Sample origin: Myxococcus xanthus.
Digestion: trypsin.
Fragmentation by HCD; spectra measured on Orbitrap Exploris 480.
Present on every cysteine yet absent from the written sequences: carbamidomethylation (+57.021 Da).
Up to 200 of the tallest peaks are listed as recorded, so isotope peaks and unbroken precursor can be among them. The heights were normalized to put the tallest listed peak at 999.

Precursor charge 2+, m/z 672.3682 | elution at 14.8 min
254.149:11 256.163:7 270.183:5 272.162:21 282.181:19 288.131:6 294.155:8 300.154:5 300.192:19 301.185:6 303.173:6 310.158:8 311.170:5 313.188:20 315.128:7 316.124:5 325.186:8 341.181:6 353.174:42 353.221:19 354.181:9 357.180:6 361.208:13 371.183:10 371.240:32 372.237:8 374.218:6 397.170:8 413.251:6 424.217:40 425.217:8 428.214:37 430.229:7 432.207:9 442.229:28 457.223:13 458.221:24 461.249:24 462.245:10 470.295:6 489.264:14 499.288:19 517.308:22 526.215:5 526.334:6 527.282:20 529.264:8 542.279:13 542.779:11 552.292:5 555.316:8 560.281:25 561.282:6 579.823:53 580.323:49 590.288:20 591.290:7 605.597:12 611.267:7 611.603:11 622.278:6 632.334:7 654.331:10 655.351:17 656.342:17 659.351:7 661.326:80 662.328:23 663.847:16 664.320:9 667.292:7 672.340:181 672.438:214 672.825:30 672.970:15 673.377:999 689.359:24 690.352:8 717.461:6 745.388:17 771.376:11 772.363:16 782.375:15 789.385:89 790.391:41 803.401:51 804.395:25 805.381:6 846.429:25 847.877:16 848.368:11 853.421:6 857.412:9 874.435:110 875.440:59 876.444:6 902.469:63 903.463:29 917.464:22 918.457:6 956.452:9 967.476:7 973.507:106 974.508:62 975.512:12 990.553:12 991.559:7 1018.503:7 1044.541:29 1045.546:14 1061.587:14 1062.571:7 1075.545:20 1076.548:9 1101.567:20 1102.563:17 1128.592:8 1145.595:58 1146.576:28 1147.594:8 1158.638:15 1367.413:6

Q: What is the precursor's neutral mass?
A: Applying (m/z − 1.00728) × 2 yields 1342.722 Da.

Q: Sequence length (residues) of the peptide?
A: Peptide length = 13 residues.

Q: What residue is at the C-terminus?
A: The residue is arginine (R).

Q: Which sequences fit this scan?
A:
  VVTAVANGDLTQR (99%)

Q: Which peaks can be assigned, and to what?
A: 254.149 [internal VTA-18]; 272.162 [internal VTA]; 282.181 [b3-18]; 300.192 [b3]; 303.173 [y2]; 353.221 [b4-18]; 458.221 [internal DLTQ]; 470.295 [b5]; 517.308 [y4]; 632.334 [y5]; 663.847 [prec-17(2+)]; 689.359 [y6]; 803.401 [y7]; 857.412 [y8-17]; 874.435 [y8]; 875.440 [y8 isotope]; 876.444 [y8 2nd isotope]; 973.507 [y9]; 974.508 [y9 isotope]; 975.512 [y9 2nd isotope]; 1044.541 [y10]; 1045.546 [y10 isotope]; 1145.595 [y11]